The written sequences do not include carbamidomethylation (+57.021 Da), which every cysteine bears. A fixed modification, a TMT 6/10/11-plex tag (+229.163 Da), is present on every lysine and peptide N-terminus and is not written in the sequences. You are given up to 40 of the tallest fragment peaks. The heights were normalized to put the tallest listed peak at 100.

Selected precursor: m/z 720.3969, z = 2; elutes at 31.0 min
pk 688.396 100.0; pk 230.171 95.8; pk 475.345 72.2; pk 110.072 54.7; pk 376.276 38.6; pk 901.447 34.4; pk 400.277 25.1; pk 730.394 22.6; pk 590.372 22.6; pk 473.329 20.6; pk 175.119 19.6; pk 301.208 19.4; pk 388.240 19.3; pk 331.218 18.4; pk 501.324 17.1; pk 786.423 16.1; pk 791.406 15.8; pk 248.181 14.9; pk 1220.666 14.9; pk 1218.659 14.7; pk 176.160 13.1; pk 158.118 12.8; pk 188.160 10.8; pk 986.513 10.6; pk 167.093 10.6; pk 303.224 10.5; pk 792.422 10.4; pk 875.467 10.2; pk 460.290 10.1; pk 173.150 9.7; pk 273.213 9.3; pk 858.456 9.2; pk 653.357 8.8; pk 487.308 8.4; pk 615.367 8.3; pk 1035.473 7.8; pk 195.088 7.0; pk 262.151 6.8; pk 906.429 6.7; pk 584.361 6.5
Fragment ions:
mz,ion
376.28,y1 +K
475.35,y2 +V
590.37,y3 +D
331.22,b1 +T
388.24,b2 +G
501.32,b3 +L
875.47,y6-CH4SO
584.36,b4-CH4SO
786.42,b6-CH4SO
901.45,b7-CH4SO
303.22,a1
473.33,a3
688.40,precursor-CH4SO 2+
230.17,whole tag
Peptide matches:
#1 TGLM(ox)SDDVK (almost certain, 99%)
Mods: oxidation on M4 | Chemical formula: C55[13C]8H108N12[15N]2O21S | Error: +3.4 ppm | Intensity explained: 57% | Backbone bonds with an ion: 6 of 8 | Protein match: HECT-type E3 ubiquitin transferase (Herc1, E9PZP8) | Measured neutral mass: 1438.779 Da | Residues the ladder does not order: M4-D6

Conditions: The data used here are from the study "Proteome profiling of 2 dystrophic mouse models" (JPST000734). In terms of species, the sample is from Mus musculus. Conditions of this sample: strain: C57BL/6 background; material: tibialis anterior muscle; health: mixed: healthy and Duchenne muscular dystrophy models; time: 16 weeks of age; multiplexed genotypes: wild type, mdx, mdx52 (3 mice each); fraction: IEF fraction 33. The proteins underwent trypsin digestion. Precursors were fragmented using HCD; instrument: Q Exactive.